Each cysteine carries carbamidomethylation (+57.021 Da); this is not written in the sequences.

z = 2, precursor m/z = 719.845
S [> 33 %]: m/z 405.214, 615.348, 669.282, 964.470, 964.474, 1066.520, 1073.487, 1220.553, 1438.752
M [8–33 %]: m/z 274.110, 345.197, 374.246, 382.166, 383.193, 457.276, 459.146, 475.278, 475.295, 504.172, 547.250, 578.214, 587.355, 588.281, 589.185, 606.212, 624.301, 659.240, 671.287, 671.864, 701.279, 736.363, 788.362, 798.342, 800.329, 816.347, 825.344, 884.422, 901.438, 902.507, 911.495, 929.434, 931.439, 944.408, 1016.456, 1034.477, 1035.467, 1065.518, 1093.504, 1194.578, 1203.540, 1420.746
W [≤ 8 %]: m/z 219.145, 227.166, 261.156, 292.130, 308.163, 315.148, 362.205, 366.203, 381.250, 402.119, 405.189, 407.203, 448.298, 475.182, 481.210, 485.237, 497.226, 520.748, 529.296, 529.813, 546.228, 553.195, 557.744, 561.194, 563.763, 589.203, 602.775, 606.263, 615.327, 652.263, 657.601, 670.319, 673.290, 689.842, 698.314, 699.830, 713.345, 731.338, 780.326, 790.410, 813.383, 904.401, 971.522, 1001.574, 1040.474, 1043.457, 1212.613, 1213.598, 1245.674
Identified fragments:
y3: 366.203
int(PIGD): 383.193
b3: 405.214
b4-NH3: 485.237
a5: 587.355
b5: 615.348
b8: 901.438
y10: 1034.477
b10: 1073.487
b11: 1220.553
Sequence: IYQPIGDNGDFIS (confidence 0.65) or none of these (confidence 0.35)

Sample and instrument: Biological source: Caulobacter vibrioides NA1000. Sample details: strain: NA1000; medium: PYE. Enzyme used for proteolysis: trypsin. The spectra were recorded on timsTOF Pro.